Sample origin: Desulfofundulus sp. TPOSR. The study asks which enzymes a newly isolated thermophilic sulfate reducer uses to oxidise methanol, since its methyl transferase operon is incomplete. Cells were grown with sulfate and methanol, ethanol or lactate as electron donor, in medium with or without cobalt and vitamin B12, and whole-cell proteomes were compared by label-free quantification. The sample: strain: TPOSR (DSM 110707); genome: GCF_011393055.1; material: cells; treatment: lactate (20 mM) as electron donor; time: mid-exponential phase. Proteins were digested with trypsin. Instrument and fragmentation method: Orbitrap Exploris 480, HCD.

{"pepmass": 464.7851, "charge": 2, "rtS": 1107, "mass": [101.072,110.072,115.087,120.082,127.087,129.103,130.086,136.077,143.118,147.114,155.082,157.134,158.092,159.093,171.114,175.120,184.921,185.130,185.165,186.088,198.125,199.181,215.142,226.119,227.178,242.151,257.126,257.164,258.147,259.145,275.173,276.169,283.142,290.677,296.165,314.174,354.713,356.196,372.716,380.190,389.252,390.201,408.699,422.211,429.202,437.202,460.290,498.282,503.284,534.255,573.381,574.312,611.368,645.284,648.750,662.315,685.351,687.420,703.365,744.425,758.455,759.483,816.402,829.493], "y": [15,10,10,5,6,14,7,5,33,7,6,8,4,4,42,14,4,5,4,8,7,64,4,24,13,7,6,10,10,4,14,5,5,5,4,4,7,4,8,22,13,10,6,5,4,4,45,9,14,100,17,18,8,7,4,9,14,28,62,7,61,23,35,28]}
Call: VAANIALTR
Match confidence: high
Elemental formula: C40H73N13O12 | Error: +5.9 ppm
Fragment ions:
m/z 143.118: a2
m/z 158.092: y1-NH3
m/z 171.114: b2
m/z 175.120: y1
m/z 242.151: b3
m/z 257.126: int. AAN
m/z 259.145: y2-NH3
m/z 276.169: y2
m/z 356.196: b4
m/z 389.252: y3
m/z 460.290: y4
m/z 573.381: y5
m/z 687.420: y6
m/z 758.455: y7
m/z 829.493: y8